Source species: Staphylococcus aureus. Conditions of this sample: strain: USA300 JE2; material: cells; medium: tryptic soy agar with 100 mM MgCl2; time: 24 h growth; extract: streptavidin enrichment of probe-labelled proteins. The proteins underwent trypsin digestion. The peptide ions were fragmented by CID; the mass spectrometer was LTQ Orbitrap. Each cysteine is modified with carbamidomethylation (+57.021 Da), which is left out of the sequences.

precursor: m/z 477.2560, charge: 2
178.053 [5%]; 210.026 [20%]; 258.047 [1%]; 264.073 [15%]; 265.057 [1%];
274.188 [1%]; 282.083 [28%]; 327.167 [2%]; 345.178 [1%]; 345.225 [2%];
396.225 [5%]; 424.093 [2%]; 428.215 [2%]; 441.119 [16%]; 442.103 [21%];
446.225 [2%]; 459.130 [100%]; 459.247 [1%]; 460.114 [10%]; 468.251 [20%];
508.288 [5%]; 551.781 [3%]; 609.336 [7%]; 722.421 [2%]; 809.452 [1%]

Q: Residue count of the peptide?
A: Length: 9 residues.

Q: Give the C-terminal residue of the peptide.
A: Residue: arginine (R).

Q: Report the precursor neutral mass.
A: The m/z less the proton mass (1.00728), all multiplied by 2, is 952.497 Da.

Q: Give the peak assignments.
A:
mz,ion
274.188,y2 +VR
345.225,y3 +A
508.288,y4 +Y
609.336,y5 +T
722.421,y6 +L
809.452,y7 +S
345.178,b4
446.225,b5 +T
396.225,y7-H2O++
327.167,b4-H2O
428.215,b5-H2O
468.251,precursor-H2O++

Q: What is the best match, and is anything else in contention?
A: SGSLTYAVR (prob. 0.99)

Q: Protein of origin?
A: Uncharacterized protein SAV1226 (SAV1226, Q99UP2), residues 446 to 454.

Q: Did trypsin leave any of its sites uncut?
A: None.